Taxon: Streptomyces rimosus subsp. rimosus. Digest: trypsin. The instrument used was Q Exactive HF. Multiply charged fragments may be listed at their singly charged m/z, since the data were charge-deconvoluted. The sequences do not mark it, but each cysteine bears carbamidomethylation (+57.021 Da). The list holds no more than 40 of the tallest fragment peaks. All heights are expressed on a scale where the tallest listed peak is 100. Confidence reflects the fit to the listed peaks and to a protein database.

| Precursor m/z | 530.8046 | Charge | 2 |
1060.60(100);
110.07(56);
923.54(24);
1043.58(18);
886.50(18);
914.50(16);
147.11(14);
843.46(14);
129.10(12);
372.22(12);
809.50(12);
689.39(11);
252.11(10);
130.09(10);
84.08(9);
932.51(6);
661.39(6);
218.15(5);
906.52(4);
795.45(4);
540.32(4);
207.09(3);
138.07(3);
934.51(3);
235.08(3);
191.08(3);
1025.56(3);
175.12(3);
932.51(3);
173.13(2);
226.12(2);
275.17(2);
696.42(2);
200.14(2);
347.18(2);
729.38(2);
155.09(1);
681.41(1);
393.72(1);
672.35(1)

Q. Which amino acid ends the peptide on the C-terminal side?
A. Lysine, symbol K.

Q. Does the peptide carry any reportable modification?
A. No modification to report.

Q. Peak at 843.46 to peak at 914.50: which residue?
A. The step is 71.04; alanine (A) has residue mass 71.04 and matches it.

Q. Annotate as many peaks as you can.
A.
147.11 → y1+
218.15 → y2+
275.17 → y3+
372.22 → y4+
540.32 → y6+
696.42 → y7+
809.50 → y8+
923.54 → y9+
252.11 → b2+
689.39 → b6+
393.72 → b7++
843.46 → b8+
914.50 → b9+
129.10 → y1-H2O+
130.09 → y1-NH3+
200.14 → y2-H2O+
906.52 → y9-NH3+
235.08 → b2-NH3+
347.18 → b3-H2O+
661.39 → a6+
886.50 → a9+
1060.60 → parent+
226.12 → int. APG
84.08 → K-NH3 immonium
110.07 → H immonium

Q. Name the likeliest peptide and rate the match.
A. HNLRPAPGAK [99%]

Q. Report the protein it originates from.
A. Large ribosomal subunit protein uL15 (rplO, A0ABY3Z4L2), residues 10 to 19.

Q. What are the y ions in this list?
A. y1, y2, y3, y4, y6, y7, y8 and y9.

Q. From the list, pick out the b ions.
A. b2, b6, b7, b8 and b9.